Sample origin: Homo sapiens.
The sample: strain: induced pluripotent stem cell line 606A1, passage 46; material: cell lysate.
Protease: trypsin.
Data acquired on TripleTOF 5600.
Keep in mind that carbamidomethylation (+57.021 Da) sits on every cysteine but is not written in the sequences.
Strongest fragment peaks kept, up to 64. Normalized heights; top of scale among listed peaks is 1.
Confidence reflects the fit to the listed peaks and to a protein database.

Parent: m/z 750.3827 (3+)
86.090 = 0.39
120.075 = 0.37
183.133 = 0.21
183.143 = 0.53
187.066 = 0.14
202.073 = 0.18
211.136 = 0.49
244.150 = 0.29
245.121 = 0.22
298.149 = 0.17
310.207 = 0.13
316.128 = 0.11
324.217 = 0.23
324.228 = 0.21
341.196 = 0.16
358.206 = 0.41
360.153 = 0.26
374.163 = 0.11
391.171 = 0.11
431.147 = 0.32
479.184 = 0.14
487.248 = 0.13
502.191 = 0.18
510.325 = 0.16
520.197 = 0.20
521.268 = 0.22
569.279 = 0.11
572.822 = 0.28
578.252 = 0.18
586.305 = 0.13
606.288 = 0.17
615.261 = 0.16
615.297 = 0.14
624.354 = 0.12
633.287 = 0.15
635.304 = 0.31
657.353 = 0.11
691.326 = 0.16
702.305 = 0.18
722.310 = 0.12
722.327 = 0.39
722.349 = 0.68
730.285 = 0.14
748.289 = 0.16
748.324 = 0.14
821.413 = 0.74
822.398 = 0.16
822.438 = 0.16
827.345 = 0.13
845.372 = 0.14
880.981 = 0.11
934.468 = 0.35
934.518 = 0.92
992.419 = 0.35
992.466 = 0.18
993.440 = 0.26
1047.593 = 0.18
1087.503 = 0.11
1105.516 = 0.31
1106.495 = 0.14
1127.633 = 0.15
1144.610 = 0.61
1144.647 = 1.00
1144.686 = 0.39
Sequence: EGFDALDPFIPILVSNYNPK
Match probability: 0.99
Mods: none; Calculated monoisotopic mass: 2248.1416 Da; Precursor mass error: -6.8 ppm; Bond coverage: 12 of 19; Protein match: Small ribosomal subunit protein mS29 (DAP3, P51398); Position in protein: 332-351; Taxon: Homo sapiens; Residues whose order the peaks leave open: E1-A5, N18-K20
Annotated peaks: y3 at 358.206, y4 at 521.268, y5 at 635.304, y6 at 722.349, y7 at 821.413, y9 at 1047.593, y10 at 1144.647, y10++ at 572.822, b5 at 520.197, b6 at 633.287, b7 at 748.324, b8 at 845.372, b9 at 992.419, b10 at 1105.516, b3-H2O at 316.128, b5-H2O at 502.191, b8-H2O at 827.345, b10-H2O at 1087.503, internal IPI at 324.228, internal DPF at 360.153, internal SNYN at 479.184, internal PILVS at 510.325